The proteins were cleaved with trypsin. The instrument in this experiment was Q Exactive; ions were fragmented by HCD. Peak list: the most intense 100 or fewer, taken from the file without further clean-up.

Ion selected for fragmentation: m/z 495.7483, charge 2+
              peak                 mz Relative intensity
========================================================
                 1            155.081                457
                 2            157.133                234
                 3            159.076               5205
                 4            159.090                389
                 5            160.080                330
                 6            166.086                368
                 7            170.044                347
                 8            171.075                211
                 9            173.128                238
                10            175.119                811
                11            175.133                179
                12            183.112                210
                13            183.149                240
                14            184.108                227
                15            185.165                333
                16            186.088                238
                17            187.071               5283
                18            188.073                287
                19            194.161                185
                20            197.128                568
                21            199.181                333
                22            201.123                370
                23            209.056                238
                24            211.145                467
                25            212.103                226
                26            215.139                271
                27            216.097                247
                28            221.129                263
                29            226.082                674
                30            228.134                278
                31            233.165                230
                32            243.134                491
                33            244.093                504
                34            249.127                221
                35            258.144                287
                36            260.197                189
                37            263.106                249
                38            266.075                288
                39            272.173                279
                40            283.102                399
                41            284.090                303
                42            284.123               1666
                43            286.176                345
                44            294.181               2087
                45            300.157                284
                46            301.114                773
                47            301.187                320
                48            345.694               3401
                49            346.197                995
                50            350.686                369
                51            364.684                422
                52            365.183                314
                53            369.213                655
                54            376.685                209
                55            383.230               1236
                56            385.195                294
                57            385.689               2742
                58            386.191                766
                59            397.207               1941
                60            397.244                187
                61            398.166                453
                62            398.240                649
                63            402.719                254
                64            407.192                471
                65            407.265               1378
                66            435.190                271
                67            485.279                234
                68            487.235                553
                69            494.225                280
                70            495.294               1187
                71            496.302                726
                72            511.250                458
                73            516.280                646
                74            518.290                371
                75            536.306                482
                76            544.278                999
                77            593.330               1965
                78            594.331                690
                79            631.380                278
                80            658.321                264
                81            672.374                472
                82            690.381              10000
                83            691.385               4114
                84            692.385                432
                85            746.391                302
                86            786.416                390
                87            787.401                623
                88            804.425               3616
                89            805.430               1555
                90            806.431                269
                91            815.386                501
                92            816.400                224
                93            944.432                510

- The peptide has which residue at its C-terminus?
  Lysine (K)

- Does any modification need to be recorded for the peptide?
  Negative.

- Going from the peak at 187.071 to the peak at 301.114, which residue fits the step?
  Observed difference: 114.043. Matching residue: asparagine (N). Residue mass: 114.043.

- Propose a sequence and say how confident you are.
  1. GENPGELFK | 0.99

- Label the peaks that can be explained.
  690.381 y6
187.071 b2
159.076 a2
691.385 y6 iso1
804.425 y7
345.694 y6^2+
294.181 y2
593.330 y5
397.207 int PGEL
284.123 int PGE
805.430 y7 iso1
407.265 y3
544.278 int PGELF
346.197 y6^2+ iso1
301.114 b3
594.331 y5 iso1
226.082 int EN-H2O
787.401 y7-NH3
487.235 p-NH3^2+
244.093 int EN
243.134 int EL
536.306 y4
672.374 y6-H2O
155.081 int PG
398.166 b4
692.385 y6 iso2
283.102 b3-H2O
786.416 y7-H2O
160.080 a2 iso1
284.090 b3-NH3
188.073 b2 iso1
300.157 int GEL
215.139 int EL-CO
806.431 y7 iso2
402.719 y7^2+
216.097 int EN-CO
184.108 int NP-CO
212.103 int NP

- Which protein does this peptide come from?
  Transcription antitermination protein NusB (nusB, O66530), residues 22 to 30.

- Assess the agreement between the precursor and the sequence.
  The mass error is +0.2 ppm, as the calculated m/z is 495.7482.